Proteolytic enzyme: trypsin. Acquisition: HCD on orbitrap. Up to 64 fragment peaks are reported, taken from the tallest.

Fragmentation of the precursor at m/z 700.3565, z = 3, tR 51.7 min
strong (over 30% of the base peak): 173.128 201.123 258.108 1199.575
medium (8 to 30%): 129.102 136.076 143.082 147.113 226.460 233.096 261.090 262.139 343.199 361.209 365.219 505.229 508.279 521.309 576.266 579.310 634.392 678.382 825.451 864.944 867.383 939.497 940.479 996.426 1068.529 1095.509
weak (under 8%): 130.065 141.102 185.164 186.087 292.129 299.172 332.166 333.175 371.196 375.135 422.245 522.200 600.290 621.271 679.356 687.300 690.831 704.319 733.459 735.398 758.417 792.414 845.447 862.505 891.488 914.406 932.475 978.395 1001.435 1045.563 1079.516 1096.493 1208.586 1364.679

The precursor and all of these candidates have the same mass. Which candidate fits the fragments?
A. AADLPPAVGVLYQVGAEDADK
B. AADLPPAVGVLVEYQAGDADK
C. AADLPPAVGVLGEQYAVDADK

B, namely AADLPPAVGVLVEYQAGDADK. How many b and y ions does each candidate match? 13 for A, 18 for B and 13 for C.

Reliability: very strong, 99%
Peaks accounted for:
- y1-H2O, 129.102
- imm Y, 136.076
- b2, 143.082
- y1, 147.113
- b3, 258.108
- y2, 262.139
- y3, 333.175
- a4, 343.199
- int(PPAV), 365.219
- b4, 371.196
- y5, 505.229
- int(PPAVGV), 521.309
- y6, 576.266
- y7-NH3, 687.300
- y7, 704.319
- b8, 735.398
- b9, 792.414
- y17²⁺, 864.944
- y8, 867.383
- b10, 891.488
- y9, 996.426
- y10, 1095.509
- y11, 1208.586
- y13, 1364.679
Further peaks fit a co-eluting peptide: TVMENFVAFVDK/2 at m/z 700.35, with b2 201.123, b3 332.166, y3 361.209, y4 508.279, y5 579.310, y6 678.382, y7 825.451, y8 939.497, y9 1068.529, y10 1199.575